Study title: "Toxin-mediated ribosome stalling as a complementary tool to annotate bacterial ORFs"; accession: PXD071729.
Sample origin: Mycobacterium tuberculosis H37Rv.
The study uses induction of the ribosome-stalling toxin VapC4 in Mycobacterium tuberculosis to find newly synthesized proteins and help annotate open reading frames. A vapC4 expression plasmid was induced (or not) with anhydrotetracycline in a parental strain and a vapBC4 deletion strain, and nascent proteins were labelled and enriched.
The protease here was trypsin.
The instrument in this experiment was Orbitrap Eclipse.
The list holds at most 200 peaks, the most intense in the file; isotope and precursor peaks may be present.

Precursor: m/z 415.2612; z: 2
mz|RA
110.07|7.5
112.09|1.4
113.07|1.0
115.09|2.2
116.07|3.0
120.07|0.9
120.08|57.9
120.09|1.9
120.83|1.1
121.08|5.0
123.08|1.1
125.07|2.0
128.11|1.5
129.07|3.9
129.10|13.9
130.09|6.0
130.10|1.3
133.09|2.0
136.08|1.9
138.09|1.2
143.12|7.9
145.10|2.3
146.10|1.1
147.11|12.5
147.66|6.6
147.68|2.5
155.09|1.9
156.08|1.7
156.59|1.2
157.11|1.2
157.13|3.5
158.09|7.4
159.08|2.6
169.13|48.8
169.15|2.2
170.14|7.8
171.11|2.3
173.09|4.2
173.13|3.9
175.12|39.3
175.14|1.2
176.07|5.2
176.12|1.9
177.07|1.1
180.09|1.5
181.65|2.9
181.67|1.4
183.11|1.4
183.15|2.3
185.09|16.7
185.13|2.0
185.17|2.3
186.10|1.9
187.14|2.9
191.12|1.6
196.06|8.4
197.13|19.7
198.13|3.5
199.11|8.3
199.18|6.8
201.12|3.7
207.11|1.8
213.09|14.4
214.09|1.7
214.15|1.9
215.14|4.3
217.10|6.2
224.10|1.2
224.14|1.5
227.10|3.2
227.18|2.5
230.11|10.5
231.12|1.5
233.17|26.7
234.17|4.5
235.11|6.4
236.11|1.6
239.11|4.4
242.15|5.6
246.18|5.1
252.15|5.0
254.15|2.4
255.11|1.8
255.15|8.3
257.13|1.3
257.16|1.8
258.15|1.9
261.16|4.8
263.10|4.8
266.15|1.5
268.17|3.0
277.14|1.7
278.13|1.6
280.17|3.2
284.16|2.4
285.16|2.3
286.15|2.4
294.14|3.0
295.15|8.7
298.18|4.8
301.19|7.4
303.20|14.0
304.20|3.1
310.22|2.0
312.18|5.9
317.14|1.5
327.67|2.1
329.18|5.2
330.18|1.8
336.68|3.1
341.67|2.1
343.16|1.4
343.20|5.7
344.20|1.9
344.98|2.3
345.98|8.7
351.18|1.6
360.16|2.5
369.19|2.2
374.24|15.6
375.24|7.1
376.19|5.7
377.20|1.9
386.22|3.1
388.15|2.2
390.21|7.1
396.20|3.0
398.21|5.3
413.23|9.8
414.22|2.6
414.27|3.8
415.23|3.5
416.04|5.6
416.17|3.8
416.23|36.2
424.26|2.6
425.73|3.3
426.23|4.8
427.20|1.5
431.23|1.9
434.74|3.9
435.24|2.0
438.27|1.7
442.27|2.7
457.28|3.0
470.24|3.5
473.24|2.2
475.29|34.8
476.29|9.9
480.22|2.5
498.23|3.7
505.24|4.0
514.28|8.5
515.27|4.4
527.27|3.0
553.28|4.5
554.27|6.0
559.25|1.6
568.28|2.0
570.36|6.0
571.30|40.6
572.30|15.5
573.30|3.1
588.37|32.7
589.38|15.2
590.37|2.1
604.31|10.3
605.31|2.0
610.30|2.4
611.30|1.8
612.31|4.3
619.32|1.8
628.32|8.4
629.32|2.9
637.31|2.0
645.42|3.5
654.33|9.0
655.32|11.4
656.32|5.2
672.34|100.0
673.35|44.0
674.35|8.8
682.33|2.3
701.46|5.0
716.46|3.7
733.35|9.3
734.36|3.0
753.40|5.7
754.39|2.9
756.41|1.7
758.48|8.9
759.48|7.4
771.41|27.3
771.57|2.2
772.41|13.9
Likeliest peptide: AGLLTAGVK
P(correct): 99%
Runners-up: none in contention
Modified residues: none; Chemical formula: C37H68N10O11; Theoretical neutral mass: 828.5069 Da; Intensity explained: 17%; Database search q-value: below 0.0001; Source protein: ATPase BagA (bagA, P9WKX5); Position in protein: 267-275; Organism: Mycobacterium tuberculosis; Order not fixed by the main ion series: none
Peak assignments: [(475.29, "y_5"), (588.37, "y_6"), (374.24, "y_4"), (589.38, "y_6 M+1"), (303.20, "y_3"), (129.10, "y_1-18"), (147.11, "y_1"), (476.29, "y_5 M+1"), (758.48, "y_8"), (759.48, "y_8 M+1"), (375.24, "y_4 M+1"), (570.36, "y_6-18"), (130.09, "y_1-17"), (242.15, "b_3"), (246.18, "y_2"), (701.46, "y_7"), (129.07, "b_2"), (304.20, "y_3 M+1"), (457.28, "y_5-18"), (590.37, "y_6 M+2"), (214.15, "a_3"), (438.27, "b_5-18"), (224.14, "b_3-18")]
Probably mixed in: IFDPVTGTTHR [z=3] - y_1 175.12, b_2 261.16, y_2 312.18, b_3 376.19, y_3 413.23, b_4 473.24, y_4 514.28, y_5 571.30, y_6 672.34, y_7 771.41